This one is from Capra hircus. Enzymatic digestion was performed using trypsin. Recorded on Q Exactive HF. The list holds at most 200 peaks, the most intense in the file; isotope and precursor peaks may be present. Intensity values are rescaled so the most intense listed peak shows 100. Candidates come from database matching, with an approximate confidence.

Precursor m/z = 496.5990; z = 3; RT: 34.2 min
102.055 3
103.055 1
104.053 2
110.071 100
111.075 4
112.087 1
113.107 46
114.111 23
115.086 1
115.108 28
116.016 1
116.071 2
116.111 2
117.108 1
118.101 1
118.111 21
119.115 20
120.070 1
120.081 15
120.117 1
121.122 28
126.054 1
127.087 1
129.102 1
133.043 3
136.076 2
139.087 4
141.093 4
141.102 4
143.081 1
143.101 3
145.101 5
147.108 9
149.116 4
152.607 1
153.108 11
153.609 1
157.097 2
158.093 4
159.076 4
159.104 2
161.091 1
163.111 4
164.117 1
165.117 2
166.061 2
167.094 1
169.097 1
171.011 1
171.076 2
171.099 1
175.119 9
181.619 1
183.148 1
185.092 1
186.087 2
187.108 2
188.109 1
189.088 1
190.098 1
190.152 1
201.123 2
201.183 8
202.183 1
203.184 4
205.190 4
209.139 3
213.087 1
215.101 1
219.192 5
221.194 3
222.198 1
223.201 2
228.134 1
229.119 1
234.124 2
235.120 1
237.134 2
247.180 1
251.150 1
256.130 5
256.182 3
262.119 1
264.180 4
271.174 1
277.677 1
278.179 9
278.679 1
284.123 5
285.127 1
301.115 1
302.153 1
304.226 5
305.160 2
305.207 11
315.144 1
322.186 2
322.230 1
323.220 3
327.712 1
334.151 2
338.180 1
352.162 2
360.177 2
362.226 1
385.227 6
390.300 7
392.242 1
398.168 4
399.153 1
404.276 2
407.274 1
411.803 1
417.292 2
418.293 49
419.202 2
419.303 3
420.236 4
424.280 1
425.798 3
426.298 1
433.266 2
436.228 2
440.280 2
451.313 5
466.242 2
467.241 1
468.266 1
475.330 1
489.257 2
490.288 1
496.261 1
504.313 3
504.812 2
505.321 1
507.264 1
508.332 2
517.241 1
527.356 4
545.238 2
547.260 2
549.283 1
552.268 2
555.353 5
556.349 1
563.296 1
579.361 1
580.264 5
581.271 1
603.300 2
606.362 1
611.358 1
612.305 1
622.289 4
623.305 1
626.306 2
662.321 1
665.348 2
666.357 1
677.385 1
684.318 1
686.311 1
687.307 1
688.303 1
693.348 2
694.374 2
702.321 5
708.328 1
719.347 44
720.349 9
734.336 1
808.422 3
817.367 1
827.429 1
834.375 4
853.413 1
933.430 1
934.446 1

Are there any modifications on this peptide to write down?
Affirmative: an iTRAQ 8-plex tag on the N-terminus and carbamidomethylation on E6.

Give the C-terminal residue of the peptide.
R (arginine).

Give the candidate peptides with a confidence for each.
[+304.2054]-LHVDPE[+57.0215]NFR, 0.90

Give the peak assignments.
110.07 H immonium
111.08 H immonium M+1
112.09 R-NH3 immonium
113.11 tag reporter
114.11 tag reporter
115.11 tag reporter
116.11 tag reporter
117.11 tag reporter
118.11 tag reporter
119.12 tag reporter
120.12 tag reporter
121.12 tag reporter
158.09 y1-NH3
175.12 y1
185.09 int(DP-CO)
187.11 int(VD-CO)
188.11 int(VD-CO) M+1
209.14 int(HV-CO)
213.09 int(DP)
215.10 int(VD)
234.12 int(NF-CO)
237.13 int(HV)
256.13 int(PE[+57.0215]-CO)
262.12 int(NF)
278.18 b2++
278.68 b2++ M+1
284.12 int(PE[+57.0215])
285.13 int(PE[+57.0215]) M+1
301.12 int(E[+57.0215]N)
305.16 y2-NH3
322.19 y2
327.71 b3++
352.16 int(HVD)
360.18 y5++
385.23 b4++
390.30 a1
398.17 int(PE[+57.0215]N)
418.29 b1
419.20 y3-NH3
436.23 y3
527.36 a2
555.35 b2
622.29 y4
702.32 y5-NH3
719.35 y5
720.35 y5 M+1
834.38 y6
933.43 y7

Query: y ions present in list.
y1, y2, y3, y4, y5, y6 and y7.